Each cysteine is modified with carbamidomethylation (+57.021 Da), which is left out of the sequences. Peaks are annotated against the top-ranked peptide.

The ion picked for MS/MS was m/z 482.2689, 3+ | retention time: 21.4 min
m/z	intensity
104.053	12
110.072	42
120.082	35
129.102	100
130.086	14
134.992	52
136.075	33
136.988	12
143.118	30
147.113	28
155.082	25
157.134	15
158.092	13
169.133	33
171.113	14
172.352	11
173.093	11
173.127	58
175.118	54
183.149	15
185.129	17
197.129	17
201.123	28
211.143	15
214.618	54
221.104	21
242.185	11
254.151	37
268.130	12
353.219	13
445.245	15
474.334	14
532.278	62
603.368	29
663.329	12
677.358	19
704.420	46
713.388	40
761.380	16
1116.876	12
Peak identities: 175.118 is y1 +R, 445.245 is y4 +AQA, 532.278 is y5 +S, 663.329 is y6 +M, 242.185 is b2 +LK, 158.092 is y1-NH3, 214.618 is y4-NH3(2+), 254.151 is internal PGV, 353.219 is internal PGVV, 104.053 is immonium M
Sequence: LKPGVVSTMSAQAR
Match confidence: strong
Chemical formula: C61H109N19O19S
Mass error: -1.3 ppm
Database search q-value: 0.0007
From protein: Protein LppM (lppM, O53505)
Observed mass: 1443.785 Da
Residues the ladder does not order: L1-K2, P3-T8, A11-A13

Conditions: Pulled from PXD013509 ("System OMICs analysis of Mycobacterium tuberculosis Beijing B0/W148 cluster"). Sample from Mycobacterium tuberculosis. Conditions of this sample: material: cells; medium: Middlebrook 7H9 with OADC; extract: whole-cell lysate, in-gel trypsin digest. The protein sample was treated with trypsin for digestion. Data acquired on Q Exactive.